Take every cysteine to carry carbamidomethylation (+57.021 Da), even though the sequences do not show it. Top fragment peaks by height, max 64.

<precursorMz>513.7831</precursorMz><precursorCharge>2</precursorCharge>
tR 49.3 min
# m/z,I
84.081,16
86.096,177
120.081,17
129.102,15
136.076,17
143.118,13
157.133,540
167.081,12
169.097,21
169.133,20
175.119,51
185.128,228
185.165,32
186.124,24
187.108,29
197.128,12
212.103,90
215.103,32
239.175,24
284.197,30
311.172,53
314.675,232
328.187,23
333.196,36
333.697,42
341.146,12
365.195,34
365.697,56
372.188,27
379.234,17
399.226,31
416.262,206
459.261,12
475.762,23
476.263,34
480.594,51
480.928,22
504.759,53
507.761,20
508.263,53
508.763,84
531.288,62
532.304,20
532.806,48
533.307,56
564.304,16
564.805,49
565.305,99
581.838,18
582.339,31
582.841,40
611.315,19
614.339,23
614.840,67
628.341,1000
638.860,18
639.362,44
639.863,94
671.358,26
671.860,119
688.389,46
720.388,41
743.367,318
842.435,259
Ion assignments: y1 +R at 175.119; y4 +GAL at 416.262; y5 +D at 531.288; y6 +P at 628.341; y6 2+ at 314.675; y7 +D at 743.367; y7 2+ at 372.188; y8 +V at 842.435; b2 +AL at 185.128; b3 +V at 284.197; b4 +D at 399.226; a2 at 157.133; internal VD-CO at 187.108; internal VD at 215.103; internal LVD at 328.187; internal PDGA at 341.146; immonium L/I at 86.096
Suggested sequence: ALVDPDGALR (prob. 0.99)
Modifications: none
Share of listed intensity explained: 65%
Cleavages seen: 6 of 9
Source protein: Zeta-carotene desaturase (KIW84_063968, A0A9D5A5I4)
Protein positions: 206-215
Species: Pisum sativum
Residues whose order the peaks leave open: A1-L2, G7-L9

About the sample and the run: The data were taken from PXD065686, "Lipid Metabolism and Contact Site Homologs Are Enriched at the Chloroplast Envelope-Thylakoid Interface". The sample originates from Lathyrus oleraceus. Sample details: material: chloroplast membrane fraction; extract: sucrose gradient membrane fraction, in-gel tryptic digest. Protease: trypsin. Measured on Orbitrap Eclipse.